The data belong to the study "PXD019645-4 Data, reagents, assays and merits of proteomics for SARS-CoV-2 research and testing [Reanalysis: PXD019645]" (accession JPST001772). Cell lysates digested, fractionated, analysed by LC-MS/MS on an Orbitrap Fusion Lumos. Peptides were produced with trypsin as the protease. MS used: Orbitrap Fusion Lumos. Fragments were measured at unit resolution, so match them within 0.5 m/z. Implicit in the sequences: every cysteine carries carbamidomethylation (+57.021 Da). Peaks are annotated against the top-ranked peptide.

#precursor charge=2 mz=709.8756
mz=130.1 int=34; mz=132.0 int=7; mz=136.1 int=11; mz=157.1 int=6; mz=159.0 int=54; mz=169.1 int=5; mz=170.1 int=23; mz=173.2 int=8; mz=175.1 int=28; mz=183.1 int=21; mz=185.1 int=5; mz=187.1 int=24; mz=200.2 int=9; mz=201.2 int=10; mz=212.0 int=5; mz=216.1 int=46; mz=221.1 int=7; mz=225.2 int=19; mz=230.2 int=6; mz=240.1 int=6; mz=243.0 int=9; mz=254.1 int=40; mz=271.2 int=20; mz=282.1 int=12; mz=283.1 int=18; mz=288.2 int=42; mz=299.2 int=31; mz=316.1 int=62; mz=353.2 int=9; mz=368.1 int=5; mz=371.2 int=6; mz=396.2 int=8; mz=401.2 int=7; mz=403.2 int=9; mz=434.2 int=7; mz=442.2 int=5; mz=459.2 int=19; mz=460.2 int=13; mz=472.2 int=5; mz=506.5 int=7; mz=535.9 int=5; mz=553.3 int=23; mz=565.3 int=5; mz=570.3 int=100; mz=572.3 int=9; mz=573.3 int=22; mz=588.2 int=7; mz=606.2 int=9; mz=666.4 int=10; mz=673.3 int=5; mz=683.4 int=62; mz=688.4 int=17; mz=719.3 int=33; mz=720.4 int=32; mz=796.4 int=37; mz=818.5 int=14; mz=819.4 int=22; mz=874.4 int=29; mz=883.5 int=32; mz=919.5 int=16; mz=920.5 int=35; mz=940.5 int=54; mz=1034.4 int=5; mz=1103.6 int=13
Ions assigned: y1 175.1, y2 288.2, y3 401.2, y4 472.2, y5 573.3, y6 688.4, y7 874.4, y8 1034.4, b2 201.2, y1-H2O 157.1, y2-NH3 271.2, y9-H2O 2+ 565.3, b2-H2O 183.1, b3-H2O 254.1, a2 173.2, imm W 159.0
Hits:
#1 VTALCWDTAILR (0.99)
Formula: C63H103N17O18S; Mass error: -1.5 ppm; Intensity explained: 25%; Backbone bonds with an ion: 9 of 11; Order not shown by the fragments: V1-T2, A3-L4